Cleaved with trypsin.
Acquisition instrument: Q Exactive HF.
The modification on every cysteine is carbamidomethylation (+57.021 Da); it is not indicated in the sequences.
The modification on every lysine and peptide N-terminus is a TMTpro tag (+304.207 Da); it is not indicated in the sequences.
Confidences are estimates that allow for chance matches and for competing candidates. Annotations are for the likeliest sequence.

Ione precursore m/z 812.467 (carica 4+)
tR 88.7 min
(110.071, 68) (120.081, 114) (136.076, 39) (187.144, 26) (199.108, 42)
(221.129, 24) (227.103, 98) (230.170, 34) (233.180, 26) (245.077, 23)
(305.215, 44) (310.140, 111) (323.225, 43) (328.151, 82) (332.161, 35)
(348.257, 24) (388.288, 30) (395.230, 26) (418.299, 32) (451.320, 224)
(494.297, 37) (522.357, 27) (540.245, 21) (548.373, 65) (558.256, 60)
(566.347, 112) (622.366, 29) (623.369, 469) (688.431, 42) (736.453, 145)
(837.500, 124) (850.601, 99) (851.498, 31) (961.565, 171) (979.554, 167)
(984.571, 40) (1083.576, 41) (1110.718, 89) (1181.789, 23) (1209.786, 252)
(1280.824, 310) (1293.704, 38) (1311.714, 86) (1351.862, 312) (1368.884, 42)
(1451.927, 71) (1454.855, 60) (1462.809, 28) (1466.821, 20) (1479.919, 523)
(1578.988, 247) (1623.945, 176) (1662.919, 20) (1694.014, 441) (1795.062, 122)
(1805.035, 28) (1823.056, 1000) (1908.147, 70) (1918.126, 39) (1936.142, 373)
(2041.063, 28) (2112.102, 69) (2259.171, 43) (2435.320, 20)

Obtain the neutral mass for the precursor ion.
First m/z − 1.00728, then × 4: 3245.839 Da.

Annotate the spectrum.
120.081 = imm. F; 136.076 = imm. Y; 199.108 = int(PE-CO); 227.103 = int(PE); 245.077 = int(DE); 305.215 = intact tag; 310.140 = int(PET-H2O); 328.151 = int(PET); 418.299 = b1; 451.320 = y1; 566.347 = y2; 623.369 = y3; 736.453 = y4; 837.500 = y5; 850.601 = b2; 984.571 = y6; 1110.718 = b4; 1181.789 = a5; 1209.786 = b5; 1280.824 = b6; 1293.704 = y9-H2O; 1311.714 = y9; 1351.862 = b7; 1451.927 = a8; 1479.919 = b8; 1578.988 = b9; 1694.014 = b10; 1795.062 = a11; 1805.035 = b11-H2O; 1823.056 = b11; 1908.147 = a12; 1918.126 = b12-H2O; 1936.142 = b12

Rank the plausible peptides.
LKPYVAAQVDELPETFTLGDK
Posterior probability: 0.99

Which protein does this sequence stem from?
Receptor-type tyrosine-protein phosphatase F (Ptprf, Q64604), residues 1174 to 1194; it is shared, with other genes numbering 1.